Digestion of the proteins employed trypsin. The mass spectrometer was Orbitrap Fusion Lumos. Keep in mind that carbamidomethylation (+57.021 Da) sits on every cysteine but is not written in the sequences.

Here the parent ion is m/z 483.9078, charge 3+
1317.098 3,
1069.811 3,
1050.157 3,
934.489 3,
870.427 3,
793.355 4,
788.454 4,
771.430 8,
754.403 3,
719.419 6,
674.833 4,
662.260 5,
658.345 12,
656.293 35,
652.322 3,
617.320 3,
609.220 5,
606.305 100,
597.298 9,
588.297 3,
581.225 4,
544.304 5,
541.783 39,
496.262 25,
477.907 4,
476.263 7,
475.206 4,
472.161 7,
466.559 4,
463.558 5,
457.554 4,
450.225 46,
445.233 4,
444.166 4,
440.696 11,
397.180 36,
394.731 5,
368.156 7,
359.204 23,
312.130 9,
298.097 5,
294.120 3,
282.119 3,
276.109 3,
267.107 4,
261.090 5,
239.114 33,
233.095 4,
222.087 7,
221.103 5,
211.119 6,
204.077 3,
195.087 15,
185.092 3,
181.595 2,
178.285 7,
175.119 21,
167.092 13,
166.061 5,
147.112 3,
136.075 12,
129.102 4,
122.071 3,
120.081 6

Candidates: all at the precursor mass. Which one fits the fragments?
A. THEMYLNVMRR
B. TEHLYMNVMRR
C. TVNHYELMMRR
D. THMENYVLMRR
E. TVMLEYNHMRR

A

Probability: 99%
Fragment ions:
606.305 y9 2+
450.225 y10 3+
541.783 y8 2+
239.114 b2
175.119 y1
658.345 y5-NH3
136.075 imm(Y)
597.298 y9-H2O 2+
771.430 y6-NH3
368.156 b3
476.263 y7 2+
211.119 a2
394.731 y6 2+
221.103 b2-H2O
662.260 b5
544.304 y4-NH3
261.090 int. EM
445.233 y3-NH3
267.107 int. HE
674.833 y10 2+
788.454 y6
233.095 int. EM-CO
477.907 precursor-H2O 3+
934.489 y7-NH3